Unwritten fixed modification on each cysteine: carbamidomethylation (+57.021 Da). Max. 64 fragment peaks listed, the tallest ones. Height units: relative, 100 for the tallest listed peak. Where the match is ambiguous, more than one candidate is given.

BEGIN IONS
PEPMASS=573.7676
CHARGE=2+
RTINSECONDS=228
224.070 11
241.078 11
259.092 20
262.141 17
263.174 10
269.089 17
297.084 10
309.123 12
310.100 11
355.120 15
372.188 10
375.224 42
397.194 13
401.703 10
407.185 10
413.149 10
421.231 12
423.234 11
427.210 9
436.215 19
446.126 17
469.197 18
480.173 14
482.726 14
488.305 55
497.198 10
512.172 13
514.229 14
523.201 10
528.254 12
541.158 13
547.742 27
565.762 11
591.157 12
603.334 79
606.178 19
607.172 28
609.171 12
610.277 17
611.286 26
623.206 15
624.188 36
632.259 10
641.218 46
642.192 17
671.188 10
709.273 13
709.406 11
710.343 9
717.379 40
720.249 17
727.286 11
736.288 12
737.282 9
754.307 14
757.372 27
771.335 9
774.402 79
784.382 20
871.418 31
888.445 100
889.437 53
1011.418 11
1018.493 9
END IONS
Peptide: EENGNDLIDK
Certainty: confident, 99%
Modified residues: none | Formula: C46H75N13O21 | Calculated mass: 1145.5200 Da | Bond coverage: 7 of 9 | Source protein: Extracellular solute-binding protein family 1 (Cthe_1020, A3DE73) | Position in protein: 306-315 | Neutral mass: 1145.521 Da | Order not fixed by the main ion series: D9-K10
Peak labels:
| m/z | ion |
|---|---|
| 888.445 | y8 |
| 774.402 | y7 |
| 603.334 | y5 |
| 488.305 | y4 |
| 641.218 | b6-H2O |
| 375.224 | y3 |
| 717.379 | y6 |
| 871.418 | y8-NH3 |
| 757.372 | y7-NH3 |
| 259.092 | b2 |
| 436.215 | y8-NH3++ |
| 642.192 | b6-NH3 |
| 262.141 | y2 |
| 355.120 | b3-H2O |
| 754.307 | b7-H2O |
| 241.078 | b2-H2O |

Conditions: organism=Acetivibrio thermocellus DSM 2360. Experimental condition: strain: DSM 2360; material: secretome; medium: MTC medium with cellobiose. Protease: trypsin. The instrument used was timsTOF HT.